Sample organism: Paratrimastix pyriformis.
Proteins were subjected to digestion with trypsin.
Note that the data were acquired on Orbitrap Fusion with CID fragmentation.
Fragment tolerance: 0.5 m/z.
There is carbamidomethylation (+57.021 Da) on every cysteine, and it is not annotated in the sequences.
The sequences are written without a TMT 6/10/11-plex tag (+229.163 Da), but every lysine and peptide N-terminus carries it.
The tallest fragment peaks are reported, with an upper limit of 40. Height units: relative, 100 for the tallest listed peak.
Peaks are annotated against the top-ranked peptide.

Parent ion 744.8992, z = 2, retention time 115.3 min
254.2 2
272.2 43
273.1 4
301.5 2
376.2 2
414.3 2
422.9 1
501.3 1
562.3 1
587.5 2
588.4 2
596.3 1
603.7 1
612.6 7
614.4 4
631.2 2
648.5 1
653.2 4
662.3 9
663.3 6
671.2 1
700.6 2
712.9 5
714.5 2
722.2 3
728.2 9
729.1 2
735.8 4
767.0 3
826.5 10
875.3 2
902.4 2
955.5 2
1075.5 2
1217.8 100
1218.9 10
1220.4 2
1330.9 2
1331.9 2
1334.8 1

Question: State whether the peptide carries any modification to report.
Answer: Modifications to report: none.

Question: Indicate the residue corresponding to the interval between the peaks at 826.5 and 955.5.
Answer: The gap is 129.0, which matches glutamate (E), residue mass 129.0.

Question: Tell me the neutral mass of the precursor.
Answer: Multiplying (m/z − 1.00728) by 2 gives a neutral mass of 1487.784 Da.

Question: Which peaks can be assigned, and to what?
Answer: y2 (272.2); b2 (414.3); b3 (501.3); b4 (614.4); precursor-H2O++ (735.8); b6 (826.5); y7 (875.3); b7 (955.5); b9 (1217.8); b9 13C (1218.9)

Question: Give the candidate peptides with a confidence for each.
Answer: {"AISLPDEFDPR": "99%"}

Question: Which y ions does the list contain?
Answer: y2 and y7.

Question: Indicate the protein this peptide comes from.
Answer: Cathepsin B (PAPYR_4682, A0ABQ8UM78), residues 77 to 87.

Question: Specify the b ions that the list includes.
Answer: b2, b3, b4, b6, b7 and b9.